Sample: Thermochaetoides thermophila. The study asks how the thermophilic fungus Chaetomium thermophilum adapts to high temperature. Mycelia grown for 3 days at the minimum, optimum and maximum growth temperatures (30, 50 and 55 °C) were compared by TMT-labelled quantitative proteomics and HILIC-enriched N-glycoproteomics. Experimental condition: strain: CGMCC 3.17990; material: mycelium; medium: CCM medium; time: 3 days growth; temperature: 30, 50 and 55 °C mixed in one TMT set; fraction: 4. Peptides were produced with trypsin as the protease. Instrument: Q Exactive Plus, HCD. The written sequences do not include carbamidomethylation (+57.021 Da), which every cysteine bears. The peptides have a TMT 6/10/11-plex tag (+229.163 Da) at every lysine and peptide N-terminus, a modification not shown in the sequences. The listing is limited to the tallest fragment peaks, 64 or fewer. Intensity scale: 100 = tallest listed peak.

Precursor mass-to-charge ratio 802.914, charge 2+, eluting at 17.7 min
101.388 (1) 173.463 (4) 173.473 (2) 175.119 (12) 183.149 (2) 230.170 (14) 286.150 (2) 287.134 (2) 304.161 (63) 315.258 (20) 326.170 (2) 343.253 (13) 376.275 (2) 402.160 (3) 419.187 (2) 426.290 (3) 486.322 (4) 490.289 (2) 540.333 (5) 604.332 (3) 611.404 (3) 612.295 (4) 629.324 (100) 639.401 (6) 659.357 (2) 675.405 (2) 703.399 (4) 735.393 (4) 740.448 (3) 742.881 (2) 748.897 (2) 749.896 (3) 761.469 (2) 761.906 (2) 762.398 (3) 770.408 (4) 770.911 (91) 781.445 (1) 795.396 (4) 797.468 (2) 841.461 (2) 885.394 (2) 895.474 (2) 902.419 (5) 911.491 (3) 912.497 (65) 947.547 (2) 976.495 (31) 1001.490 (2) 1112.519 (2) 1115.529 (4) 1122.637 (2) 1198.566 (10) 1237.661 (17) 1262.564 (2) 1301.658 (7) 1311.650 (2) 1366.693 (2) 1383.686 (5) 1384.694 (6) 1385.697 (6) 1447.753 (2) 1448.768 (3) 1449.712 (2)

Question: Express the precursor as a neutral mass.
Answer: Using (m/z − 1.00728) × 2, the mass is 1603.813 Da.

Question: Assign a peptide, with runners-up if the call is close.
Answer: IM[+15.9949]NVTGDPIDER
Match confidence: fairly high, 90%
Close rivals: none close

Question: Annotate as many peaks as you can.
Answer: y1 = 175.119 | tag ion = 230.170 | y2-H2O = 286.150 | y2-NH3 = 287.134 | y2 = 304.161 | a1 = 315.258 | internal DPI = 326.170 | b1 = 343.253 | y3-NH3 = 402.160 | y3 = 419.187 | b2-CH4SO = 426.290 | b2 = 490.289 | b3-CH4SO = 540.333 | b3 = 604.332 | y5-NH3 = 612.295 | y5 = 629.324 | b4-CH4SO = 639.401 | a4 = 675.405 | b4 = 703.399 | b5-CH4SO = 740.448 | precursor-CH4SO 2+ = 770.911 | b6-CH4SO = 797.468 | y8-NH3 = 885.394 | y8 = 902.419 | b7-CH4SO = 912.497 | b7 = 976.495 | y9 = 1001.490 | y10 = 1115.529 | b9-CH4SO = 1122.637 | y11-CH4SO = 1198.566 | b10-CH4SO = 1237.661 | y11 = 1262.564 | b10 = 1301.658 | b11-CH4SO = 1366.693

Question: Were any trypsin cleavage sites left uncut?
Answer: Count: 0.

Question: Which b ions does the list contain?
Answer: b1, b2, b3, b4, b7 and b10.

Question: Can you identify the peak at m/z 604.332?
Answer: m/z 604.332 corresponds to b3, i.e. the first 3 residues (IMN), charge 1+.

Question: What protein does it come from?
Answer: ATP synthase subunit beta (CTHT_0006240, G0RYC9, Chaetomium thermophilum), residues 137 to 148.